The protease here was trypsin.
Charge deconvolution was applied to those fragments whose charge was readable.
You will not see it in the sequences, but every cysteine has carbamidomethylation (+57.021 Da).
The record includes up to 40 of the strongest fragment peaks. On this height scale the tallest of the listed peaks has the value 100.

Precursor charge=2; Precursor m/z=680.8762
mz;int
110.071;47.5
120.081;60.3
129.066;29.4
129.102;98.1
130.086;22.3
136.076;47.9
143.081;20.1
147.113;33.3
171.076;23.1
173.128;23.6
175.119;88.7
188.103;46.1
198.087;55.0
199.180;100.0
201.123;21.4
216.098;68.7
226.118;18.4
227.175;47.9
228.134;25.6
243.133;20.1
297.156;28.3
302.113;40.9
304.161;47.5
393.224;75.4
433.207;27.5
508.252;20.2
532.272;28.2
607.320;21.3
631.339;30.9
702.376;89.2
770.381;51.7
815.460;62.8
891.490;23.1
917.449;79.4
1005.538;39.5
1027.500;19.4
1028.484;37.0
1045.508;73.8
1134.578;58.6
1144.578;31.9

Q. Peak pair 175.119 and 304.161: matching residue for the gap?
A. Observed difference: 129.042. Matching residue: glutamate (E). Residue mass: 129.043.

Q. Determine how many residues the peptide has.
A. The peptide is 11 residues long.

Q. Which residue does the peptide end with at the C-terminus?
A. Arginine (R)

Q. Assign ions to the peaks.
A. 175.119 is y1+, 199.180 is a2+, 227.175 is b2+, 304.161 is y2+, 433.207 is y3+, 532.272 is y4+, 631.339 is y5+, 702.376 is y6+, 815.460 is y7+, 1005.538 is y8+, 1134.578 is y9+

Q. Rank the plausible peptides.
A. LLEW[+3.9949]IAVVEER
Certainty: 90%

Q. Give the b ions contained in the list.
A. b2.

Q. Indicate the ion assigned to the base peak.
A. The peak at m/z 199.180 is assigned to a2+, which represents the first 2 residues (LL), charge 1+, minus CO.